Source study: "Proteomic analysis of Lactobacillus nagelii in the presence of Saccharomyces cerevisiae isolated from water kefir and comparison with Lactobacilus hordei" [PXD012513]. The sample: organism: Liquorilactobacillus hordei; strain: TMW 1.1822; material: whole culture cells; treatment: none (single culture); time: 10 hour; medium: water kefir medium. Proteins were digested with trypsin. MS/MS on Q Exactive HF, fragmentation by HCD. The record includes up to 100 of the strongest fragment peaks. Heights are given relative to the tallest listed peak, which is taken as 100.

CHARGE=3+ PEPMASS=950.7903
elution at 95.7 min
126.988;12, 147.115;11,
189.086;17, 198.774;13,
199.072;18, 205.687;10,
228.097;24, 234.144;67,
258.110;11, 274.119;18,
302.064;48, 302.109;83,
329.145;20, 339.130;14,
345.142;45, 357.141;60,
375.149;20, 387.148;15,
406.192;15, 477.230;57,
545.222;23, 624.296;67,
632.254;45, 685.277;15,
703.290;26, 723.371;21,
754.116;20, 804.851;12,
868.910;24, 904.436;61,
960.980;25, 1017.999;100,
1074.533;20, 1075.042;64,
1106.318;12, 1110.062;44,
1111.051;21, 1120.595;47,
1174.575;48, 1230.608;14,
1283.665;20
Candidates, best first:
1. ASSEQEAINIANDSHYGLGGIVFAGDSK, very strong, 99%
Modified residues: none
Molecular formula: C122H188N34O45
Precursor mass error: +0.8 ppm
Intensity explained: 69%
Backbone bonds with an ion: 16 of 27
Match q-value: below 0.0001
Organism: Liquorilactobacillus hordei
Observed mass: 2849.349 Da
Stretches of unproven order: A1-E4, N12-H15, G17-I21, G25-D26
Annotated peaks: 147.115 [y1], 228.097 [b3-H2O], 234.144 [y2], 258.110 [int EQ], 329.145 [int QEA], 345.142 [int SEQ], 357.141 [b4-H2O], 375.149 [b4], 387.148 [int EQE], 406.192 [y4], 477.230 [y5], 624.296 [y6], 632.254 [b6], 685.277 [b7-H2O], 703.290 [b7], 723.371 [y7], 868.910 [y17++], 904.436 [y18++], 960.980 [y19++], 1017.999 [y20++], 1074.533 [y21++], 1110.062 [y22++], 1120.595 [y12], 1174.575 [y23++], 1283.665 [y13]